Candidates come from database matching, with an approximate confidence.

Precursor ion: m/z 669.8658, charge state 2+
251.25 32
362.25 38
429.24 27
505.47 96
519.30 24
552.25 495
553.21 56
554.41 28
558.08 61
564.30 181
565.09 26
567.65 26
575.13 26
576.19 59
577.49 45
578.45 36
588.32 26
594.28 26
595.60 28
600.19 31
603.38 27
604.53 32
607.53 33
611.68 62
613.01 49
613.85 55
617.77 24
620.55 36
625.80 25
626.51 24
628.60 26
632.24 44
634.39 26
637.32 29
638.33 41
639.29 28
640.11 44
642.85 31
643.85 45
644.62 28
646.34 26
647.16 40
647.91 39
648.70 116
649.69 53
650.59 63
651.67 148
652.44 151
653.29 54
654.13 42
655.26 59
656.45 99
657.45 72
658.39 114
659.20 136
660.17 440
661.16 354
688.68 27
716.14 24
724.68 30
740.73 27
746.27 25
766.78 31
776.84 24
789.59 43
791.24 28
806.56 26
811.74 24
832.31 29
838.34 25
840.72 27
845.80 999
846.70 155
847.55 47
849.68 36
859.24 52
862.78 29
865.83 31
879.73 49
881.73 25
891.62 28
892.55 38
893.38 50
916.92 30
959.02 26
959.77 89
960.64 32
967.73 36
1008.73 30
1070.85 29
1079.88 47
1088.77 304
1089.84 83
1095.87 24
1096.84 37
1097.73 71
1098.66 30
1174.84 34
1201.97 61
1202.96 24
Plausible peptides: {"HLEGLTVEEAIK": 0.90}
PTMs: none | Chemical formula: C59H99N15O20 | Monoisotopic mass: 1337.7191 Da | Backbone bonds with an ion: 8 of 11 | Measured neutral mass: 1337.717 Da | Residues whose order the peaks leave open: G4-L5, V7-E8, I11-K12
Peak identities:
ion	m/z
y6	688.68
y7	789.59
y9	959.77
y10	1088.77
y11	1201.97
b2	251.25
b6	651.67
b8	879.73
b9	1008.73
b10	1079.88
y10-18	1070.85
b11-18	1174.84
y9 M+1	960.64
y10 M+1	1089.84
y11 M+1	1202.96

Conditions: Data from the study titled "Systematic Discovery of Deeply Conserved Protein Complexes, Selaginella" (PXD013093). The sample originates from Selaginella moellendorffii. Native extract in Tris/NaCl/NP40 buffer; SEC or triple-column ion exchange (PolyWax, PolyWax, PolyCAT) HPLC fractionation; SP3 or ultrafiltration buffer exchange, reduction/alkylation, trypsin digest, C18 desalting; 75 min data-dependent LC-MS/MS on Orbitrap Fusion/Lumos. Recorded for this sample: run type: fraction series; material: green tissue; extract: native protein extract, size exclusion chromatography; fraction: SEC fraction 12. Enzyme used for proteolysis: trypsin. MS/MS acquired on Orbitrap Fusion Lumos. The fragment scans are low resolution (about ±0.5 m/z).